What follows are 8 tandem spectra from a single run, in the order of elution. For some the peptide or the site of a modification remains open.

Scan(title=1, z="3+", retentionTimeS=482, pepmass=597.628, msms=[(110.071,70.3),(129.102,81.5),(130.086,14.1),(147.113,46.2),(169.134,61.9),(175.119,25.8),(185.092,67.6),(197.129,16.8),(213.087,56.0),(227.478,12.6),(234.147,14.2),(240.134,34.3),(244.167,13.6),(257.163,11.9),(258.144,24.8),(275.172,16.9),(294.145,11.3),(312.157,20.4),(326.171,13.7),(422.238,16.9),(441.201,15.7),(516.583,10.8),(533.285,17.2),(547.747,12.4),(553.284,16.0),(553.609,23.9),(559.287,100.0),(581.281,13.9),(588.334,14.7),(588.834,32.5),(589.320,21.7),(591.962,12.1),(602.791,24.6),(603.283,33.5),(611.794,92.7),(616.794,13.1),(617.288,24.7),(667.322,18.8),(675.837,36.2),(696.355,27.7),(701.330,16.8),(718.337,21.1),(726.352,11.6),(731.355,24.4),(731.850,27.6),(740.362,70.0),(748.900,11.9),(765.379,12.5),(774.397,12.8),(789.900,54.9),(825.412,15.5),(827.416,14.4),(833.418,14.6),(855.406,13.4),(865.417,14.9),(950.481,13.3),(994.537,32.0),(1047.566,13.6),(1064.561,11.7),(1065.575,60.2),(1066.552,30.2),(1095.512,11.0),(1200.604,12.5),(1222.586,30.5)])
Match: not identified

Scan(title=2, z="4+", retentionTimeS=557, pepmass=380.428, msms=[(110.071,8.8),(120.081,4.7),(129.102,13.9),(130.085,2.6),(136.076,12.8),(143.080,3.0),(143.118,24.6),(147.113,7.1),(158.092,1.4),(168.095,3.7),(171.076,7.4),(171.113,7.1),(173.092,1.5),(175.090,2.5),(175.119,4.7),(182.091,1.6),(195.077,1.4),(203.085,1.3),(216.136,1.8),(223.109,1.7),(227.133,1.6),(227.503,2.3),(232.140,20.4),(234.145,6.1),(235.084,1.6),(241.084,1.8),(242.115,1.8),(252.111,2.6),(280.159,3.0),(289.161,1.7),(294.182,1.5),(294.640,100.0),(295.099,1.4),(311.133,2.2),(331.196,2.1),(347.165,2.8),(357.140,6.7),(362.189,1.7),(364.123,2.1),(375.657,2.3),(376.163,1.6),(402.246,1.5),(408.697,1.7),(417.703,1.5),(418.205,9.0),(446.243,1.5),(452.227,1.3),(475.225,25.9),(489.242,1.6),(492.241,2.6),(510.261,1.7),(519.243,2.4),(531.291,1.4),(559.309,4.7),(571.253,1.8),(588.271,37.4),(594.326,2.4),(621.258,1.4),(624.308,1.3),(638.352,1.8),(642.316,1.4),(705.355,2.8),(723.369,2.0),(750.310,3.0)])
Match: KN[Ammonia-loss]HEEEMKEFSK
Match probability: 35%
Close rivals: n/a
Ion assignments: imm(H) = 110.071 | imm(F) = 120.081 | y1-H2O = 129.102 | y1-NH3 = 130.085 | y1 = 147.113 | b3 2+ = 182.091 | y2-H2O = 216.136 | y2 = 234.145 | b5 2+ = 311.133 | b6 2+ = 375.657 | y4-H2O = 492.241 | y4 = 510.261 | b5 = 621.258 | y5 = 638.352 | b6 = 750.310

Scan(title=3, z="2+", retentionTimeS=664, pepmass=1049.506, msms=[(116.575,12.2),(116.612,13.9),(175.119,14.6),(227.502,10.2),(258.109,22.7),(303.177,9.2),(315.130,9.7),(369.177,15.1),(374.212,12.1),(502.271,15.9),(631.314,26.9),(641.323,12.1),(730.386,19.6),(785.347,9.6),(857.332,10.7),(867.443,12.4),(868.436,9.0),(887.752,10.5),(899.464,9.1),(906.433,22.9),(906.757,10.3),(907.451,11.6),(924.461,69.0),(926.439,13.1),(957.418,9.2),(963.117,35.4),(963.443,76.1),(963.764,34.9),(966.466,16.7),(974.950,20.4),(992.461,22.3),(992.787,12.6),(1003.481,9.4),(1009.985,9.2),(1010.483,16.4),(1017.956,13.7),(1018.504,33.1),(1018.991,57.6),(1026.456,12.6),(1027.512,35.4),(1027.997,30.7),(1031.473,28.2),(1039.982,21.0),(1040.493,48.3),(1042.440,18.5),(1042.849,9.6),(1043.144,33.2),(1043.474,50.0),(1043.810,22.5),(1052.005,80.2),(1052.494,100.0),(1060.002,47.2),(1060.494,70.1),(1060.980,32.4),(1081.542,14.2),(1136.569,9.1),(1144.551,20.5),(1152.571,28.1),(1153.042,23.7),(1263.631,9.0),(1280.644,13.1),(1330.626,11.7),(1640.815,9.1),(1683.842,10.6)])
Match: QEGVSQSTQ[Deamidated]ARGHVEQAQR picked at isotope +1
Match probability: 80%
Close rivals: QEGVSQ[Deamidated]STQARGHVEQAQR picked at isotope +1 (confidence 10%)
Ion assignments, taking the likeliest candidate: y1 = 175.119 | b2 = 258.109 | y2 = 303.177 | b3 = 315.130 | y3 = 374.212 | y4 = 502.271 | y5 = 631.314 | y6 = 730.386 | y7 = 867.443 | y8 = 924.461 | p-NH3 2+ = 1040.493 | y11-NH3 = 1263.631 | y11 = 1280.644

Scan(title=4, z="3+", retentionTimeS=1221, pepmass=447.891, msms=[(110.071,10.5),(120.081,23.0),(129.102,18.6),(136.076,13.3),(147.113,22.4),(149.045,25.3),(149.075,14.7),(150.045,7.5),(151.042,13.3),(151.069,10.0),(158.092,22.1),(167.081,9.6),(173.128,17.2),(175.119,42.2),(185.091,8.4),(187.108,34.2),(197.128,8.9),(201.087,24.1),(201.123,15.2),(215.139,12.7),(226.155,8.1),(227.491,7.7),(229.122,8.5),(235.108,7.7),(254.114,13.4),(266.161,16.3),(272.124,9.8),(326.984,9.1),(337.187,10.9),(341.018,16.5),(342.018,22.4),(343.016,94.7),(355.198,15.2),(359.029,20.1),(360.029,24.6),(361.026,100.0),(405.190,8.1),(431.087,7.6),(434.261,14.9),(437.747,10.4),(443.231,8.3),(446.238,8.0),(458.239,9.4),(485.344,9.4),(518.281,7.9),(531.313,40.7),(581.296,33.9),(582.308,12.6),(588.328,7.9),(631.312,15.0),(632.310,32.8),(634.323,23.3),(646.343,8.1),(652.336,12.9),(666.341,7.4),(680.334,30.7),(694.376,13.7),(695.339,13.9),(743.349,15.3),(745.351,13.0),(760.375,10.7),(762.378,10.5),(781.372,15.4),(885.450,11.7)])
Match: NAPSSPAEYIHR
Match probability: 30%
Close rivals: n/a
Ion assignments: imm(H) = 110.071 | imm(Y) = 136.076 | a2 = 158.092 | y1 = 175.119 | y7 2+ = 443.231 | y4 = 588.328 | y7 = 885.450

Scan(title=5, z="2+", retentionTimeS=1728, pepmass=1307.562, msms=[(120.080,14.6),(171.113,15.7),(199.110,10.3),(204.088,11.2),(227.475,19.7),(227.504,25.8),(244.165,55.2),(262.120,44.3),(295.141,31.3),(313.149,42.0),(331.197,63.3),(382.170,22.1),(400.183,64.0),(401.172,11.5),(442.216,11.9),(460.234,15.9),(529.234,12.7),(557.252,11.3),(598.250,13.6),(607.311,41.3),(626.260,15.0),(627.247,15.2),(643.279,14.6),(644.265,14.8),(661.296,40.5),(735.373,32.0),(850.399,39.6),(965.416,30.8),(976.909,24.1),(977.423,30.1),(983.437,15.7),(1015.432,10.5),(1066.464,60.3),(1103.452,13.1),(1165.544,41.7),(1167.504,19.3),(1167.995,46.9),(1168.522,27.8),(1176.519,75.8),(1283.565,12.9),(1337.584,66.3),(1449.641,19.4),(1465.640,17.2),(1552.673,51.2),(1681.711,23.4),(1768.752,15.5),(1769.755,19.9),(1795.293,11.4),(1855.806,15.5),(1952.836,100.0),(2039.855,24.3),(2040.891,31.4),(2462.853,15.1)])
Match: FNPTNSPSSESQGDVTDDQFESPK picked at isotope +1
Match probability: 99%
Close rivals: n/a
Ion assignments: imm(F) = 120.080 | y2 = 244.165 | b2 = 262.120 | internal NPT-H2O = 295.141 | internal NPT = 313.149 | y3 = 331.197 | internal PTNS = 400.183 | b4-H2O = 442.216 | y4 = 460.234 | y5 = 607.311 | b6-H2O = 643.279 | b6-NH3 = 644.265 | b6 = 661.296 | y6 = 735.373 | y7 = 850.399 | y8 = 965.416 | y18 2+ = 976.909 | y9 = 1066.464 | y10 = 1165.544 | y22-H2O 2+ = 1167.504 | y22-NH3 2+ = 1167.995 | y22 2+ = 1176.519 | y12 = 1337.584 | y13 = 1465.640 | y14 = 1552.673 | y15 = 1681.711 | y16 = 1768.752 | y16 13C = 1769.755 | y17 = 1855.806 | y18 = 1952.836 | y19 = 2039.855

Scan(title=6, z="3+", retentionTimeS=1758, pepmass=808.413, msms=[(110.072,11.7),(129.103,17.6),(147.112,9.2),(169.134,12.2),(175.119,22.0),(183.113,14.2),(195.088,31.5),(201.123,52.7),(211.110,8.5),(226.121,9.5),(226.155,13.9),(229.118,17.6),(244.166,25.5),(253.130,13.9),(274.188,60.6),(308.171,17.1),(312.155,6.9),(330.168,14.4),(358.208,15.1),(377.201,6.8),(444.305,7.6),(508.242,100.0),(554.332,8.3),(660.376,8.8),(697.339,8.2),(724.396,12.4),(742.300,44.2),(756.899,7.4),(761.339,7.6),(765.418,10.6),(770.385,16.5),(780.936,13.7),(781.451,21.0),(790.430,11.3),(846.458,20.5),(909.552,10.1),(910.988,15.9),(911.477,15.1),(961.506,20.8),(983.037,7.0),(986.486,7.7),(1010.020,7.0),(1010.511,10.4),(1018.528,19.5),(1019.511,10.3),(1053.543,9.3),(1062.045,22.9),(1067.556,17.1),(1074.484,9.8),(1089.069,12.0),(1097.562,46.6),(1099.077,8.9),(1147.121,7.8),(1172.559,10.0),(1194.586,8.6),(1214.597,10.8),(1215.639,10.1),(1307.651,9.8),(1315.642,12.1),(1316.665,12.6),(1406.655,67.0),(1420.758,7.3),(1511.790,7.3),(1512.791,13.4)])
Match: EVASNTEMIQTSKTEITDLRR picked at isotope +1
Match probability: 99%
Close rivals: n/a
Ion assignments: y1 = 175.119 | a2 = 201.123 | b2-H2O = 211.110 | b2 = 229.118 | internal ITD-H2O = 312.155 | internal ITD = 330.168 | y3 = 444.305 | y5 = 660.376 | y12 2+ = 724.396 | y13 2+ = 780.936 | y14 2+ = 846.458 | y15 2+ = 910.988 | y16 2+ = 961.506 | y17-NH3 2+ = 1010.020 | y17 2+ = 1018.528 | y18 2+ = 1062.045 | y19 2+ = 1097.562

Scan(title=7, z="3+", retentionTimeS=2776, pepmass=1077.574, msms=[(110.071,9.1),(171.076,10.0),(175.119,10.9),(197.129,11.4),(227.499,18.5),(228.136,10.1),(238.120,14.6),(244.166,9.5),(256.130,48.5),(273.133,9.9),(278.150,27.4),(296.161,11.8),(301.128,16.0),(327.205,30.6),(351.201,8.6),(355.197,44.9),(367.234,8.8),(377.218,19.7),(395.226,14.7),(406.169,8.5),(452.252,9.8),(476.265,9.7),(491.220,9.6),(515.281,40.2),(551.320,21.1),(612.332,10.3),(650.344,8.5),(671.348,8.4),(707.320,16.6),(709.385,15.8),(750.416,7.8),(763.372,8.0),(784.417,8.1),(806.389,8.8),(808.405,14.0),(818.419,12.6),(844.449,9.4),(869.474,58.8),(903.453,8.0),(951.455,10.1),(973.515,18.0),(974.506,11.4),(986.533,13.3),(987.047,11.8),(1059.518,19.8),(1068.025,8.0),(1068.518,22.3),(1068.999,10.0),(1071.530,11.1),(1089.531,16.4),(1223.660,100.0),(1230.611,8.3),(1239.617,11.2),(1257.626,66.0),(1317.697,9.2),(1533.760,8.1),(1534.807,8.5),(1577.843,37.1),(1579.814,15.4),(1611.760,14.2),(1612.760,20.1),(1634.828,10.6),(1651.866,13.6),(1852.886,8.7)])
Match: VPSAPVPC[Carbamidomethyl]PPSPAPPTVPSAVPSAVPSAVPSSPK picked at isotope +2
Match probability: 90%
Close rivals: n/a
Ion assignments: b2 = 197.129 | internal PSA-H2O = 238.120 | y2 = 244.166 | internal PSA = 256.130 | internal PPT-H2O = 278.150 | internal PPT = 296.161 | a4 = 327.205 | b4 = 355.197 | internal PPTV = 395.226 | b5 = 452.252 | y10-NH3 2+ = 476.265 | y5 = 515.281 | b6 = 551.320 | y13 2+ = 612.332 | b8 = 808.405 | y9 = 869.474 | y21 2+ = 986.533 | b11-H2O = 1071.530 | b11 = 1089.531 | y13 = 1223.660 | b13-H2O = 1239.617 | b13 = 1257.626 | y17 = 1577.843 | b17 = 1651.866

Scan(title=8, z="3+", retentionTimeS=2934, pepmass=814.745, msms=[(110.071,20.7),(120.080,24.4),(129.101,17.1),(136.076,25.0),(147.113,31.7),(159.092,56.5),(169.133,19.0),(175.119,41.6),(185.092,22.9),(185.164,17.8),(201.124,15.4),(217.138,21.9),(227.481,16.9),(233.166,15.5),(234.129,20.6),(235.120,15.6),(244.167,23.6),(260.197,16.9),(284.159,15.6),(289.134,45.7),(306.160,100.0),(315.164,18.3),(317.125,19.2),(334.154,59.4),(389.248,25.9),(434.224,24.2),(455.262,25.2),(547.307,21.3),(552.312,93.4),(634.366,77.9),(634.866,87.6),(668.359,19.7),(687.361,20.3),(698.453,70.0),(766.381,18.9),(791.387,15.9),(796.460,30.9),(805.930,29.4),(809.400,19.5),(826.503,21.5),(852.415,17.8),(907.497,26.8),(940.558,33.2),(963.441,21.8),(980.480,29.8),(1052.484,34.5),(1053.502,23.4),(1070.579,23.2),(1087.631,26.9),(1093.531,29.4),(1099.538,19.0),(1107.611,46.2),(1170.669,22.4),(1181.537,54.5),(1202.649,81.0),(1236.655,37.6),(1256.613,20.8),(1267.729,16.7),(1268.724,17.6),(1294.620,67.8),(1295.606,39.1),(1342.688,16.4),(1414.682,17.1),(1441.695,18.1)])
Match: VISPTGNEAMVPSVC[Carbamidomethyl]FTVPPPNK picked at isotope +1
Match probability: 60%
Close rivals: n/a
Ion assignments: imm(F) = 120.080 | y1-H2O = 129.101 | y1 = 147.113 | a2 = 185.164 | y4 = 455.262 | y5 = 552.312 | y6-NH3 = 634.366 | b9-NH3 = 852.415 | b11 = 1099.538 | y12 = 1342.688

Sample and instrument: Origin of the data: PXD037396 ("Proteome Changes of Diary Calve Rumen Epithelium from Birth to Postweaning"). Source organism: Bos taurus. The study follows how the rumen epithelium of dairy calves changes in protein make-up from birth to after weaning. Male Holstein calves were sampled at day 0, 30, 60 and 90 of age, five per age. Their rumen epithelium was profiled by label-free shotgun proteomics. Sample details: strain: Holstein; material: rumen epithelium. Proteins were subjected to digestion with trypsin. Acquisition details: instrument Q Exactive HF, fragmentation HCD.